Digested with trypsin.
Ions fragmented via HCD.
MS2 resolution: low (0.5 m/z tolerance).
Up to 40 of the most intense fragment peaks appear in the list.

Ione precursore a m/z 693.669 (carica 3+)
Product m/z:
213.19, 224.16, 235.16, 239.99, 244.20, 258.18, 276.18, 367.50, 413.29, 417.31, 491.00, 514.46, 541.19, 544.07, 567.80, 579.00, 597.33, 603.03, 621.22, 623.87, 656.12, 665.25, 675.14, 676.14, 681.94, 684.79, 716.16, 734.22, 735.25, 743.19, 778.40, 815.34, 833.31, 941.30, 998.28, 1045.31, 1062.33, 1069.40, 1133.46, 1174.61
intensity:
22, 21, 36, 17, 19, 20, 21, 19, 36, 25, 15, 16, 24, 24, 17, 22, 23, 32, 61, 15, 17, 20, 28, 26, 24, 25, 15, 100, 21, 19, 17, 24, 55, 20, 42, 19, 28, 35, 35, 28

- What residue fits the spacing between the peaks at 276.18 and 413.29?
  A gap of 137.11 fits histidine (H), residue mass 137.06.

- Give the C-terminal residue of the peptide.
  R (arginine).

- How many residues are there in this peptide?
  Number of residues: 19.

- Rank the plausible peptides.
  HPEASVIVLAGDM(+15.99)SDQHTR, 99%

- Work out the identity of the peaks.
  b2+ at 235.16, y2-H2O+ at 258.18, y2+ at 276.18, b7++ at 367.50, y3+ at 413.29, b8++ at 417.31, y4+ at 541.19, b6+ at 621.22, y11++ at 623.87, y5+ at 656.12, b7-H2O+ at 716.16, b7+ at 734.22, b7+ isotope at 735.25, y6+ at 743.19, b8-H2O+ at 815.34, b8+ at 833.31, y9-NH3+ at 1045.31, y9+ at 1062.33, y10+ at 1133.46

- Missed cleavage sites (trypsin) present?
  No site was missed.